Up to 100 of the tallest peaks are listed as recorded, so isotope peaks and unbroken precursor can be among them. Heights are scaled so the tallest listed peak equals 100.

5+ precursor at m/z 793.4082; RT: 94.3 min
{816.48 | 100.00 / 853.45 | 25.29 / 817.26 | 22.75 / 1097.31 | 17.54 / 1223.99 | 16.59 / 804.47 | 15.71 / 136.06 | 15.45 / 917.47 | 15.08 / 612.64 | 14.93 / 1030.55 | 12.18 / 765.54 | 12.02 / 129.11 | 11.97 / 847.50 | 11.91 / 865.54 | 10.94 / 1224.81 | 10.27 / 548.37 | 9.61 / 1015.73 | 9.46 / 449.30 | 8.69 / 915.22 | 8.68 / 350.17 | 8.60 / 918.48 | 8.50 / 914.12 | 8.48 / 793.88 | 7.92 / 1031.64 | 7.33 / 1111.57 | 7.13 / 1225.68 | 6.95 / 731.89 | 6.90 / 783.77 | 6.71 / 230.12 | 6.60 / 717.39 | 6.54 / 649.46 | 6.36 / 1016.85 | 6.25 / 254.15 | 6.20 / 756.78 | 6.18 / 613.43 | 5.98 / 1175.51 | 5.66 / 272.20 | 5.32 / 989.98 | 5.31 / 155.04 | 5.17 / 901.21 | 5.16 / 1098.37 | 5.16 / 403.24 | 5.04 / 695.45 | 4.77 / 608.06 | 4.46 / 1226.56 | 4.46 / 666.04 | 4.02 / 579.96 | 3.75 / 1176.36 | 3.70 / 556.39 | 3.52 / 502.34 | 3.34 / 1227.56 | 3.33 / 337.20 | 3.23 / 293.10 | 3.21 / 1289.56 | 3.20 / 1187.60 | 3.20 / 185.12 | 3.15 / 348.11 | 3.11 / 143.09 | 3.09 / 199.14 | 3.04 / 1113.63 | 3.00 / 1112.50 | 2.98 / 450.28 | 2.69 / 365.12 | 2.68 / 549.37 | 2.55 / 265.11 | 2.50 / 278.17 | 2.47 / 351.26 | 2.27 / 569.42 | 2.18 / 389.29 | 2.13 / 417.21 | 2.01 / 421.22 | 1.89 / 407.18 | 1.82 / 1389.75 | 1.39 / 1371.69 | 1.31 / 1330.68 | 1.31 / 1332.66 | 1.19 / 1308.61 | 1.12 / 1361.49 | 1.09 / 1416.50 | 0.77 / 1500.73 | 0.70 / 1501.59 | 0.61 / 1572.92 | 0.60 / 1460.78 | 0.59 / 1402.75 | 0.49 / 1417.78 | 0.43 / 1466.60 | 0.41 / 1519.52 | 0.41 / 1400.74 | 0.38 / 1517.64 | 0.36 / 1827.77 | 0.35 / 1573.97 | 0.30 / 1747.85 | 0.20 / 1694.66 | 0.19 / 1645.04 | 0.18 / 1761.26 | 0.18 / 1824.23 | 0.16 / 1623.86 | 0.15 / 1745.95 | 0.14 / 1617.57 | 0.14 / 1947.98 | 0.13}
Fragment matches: 272.20 [y2], 403.24 [y3], 502.34 [y4], 717.39 [y6], 804.47 [y7], 917.47 [y8], 1030.55 [y9], 579.96 [y10++], 666.04 [y12++], 1572.92 [y14], 1015.73 [y18++], 1097.31 [y19++], 1223.99 [y22++], 816.48 [y22+++], 350.17 [b3], 449.30 [b4], 548.37 [b5], 649.46 [b6], 865.54 [b8], 1111.57 [b10], 556.39 [b10++], 254.15 [y2-H2O], 847.50 [b8-H2O], 185.12 [a2], 853.45 [y23-H2O+++ or y23-NH3+++], 136.06 [Imm-Y], 351.26 [b3 iso1], 450.28 [b4 iso1], 549.37 [b5 iso1], 918.48 [y8 iso1], 1031.64 [y9 iso1], 1112.50 [b10 iso1], 1573.97 [y14 iso1]
Sequence: VIHVVTSEMDNYEPGVYTEKVLEATKLLSNTVMPR [0.99]
PTMs: none; Theoretical neutral mass: 3962.0169 Da; Share of listed intensity explained: 59%; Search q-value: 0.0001; Protein match: Catenin alpha-1 (Ctnna1, P26231); Location: 552-586; Protein's organism: Mus musculus; Neutral mass: 3962.005 Da; Order not fixed by the main ion series: V1-H3, S7-E8, M9-D10, N11-E13, P14-V16, T18-V21, L22-E23, A24-T25, N30-T31, P34-R35

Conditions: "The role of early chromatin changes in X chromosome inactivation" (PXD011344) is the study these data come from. Source organism: Mus musculus. Conditions of this sample: strain: TX1072 female embryonic stem cell line or derived clone; material: embryonic stem cell nuclear extract; extract: anti-FLAG immunoprecipitation, on-bead digest. Peptides were generated by digestion with trypsin. The measurements used Orbitrap Fusion as the mass spectrometer and HCD for fragmentation. Fragment tolerance: 0.5 m/z.